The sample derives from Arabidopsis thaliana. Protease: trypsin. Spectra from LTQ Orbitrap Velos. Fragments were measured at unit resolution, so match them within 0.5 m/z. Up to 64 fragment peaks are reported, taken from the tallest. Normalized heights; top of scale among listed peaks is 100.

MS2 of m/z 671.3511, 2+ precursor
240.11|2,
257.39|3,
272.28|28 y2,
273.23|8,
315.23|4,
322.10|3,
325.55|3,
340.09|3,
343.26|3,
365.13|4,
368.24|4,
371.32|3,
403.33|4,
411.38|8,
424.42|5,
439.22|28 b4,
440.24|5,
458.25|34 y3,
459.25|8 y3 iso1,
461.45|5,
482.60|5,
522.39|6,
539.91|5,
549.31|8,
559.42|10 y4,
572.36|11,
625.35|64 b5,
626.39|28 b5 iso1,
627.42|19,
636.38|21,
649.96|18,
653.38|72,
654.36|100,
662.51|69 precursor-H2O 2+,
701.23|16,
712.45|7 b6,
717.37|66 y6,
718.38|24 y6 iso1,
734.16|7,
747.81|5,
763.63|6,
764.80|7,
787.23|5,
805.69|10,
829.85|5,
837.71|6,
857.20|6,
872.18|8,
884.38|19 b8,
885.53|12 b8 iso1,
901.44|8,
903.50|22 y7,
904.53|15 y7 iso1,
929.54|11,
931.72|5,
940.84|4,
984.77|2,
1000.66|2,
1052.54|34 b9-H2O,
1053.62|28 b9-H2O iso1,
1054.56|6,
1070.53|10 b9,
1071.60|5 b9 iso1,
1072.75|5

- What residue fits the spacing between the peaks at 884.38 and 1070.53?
  Spacing 186.15 -> tryptophan (W), residue mass 186.08.

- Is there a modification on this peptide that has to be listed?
  Yes, specifically cyclisation to pyroglutamate on the N-terminus.

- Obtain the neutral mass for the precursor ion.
  Take the m/z, subtract 1.00728, multiply what remains by 2, and you get 1340.688 Da.

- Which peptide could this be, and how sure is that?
  [Gln->pyro-Glu]-QTLLWSATWPR
Conf.: 0.99

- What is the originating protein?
  DEAD-box ATP-dependent RNA helicase 30 (RH30, Q8W4R3), residues 345 to 355 (shared; other genes: 2).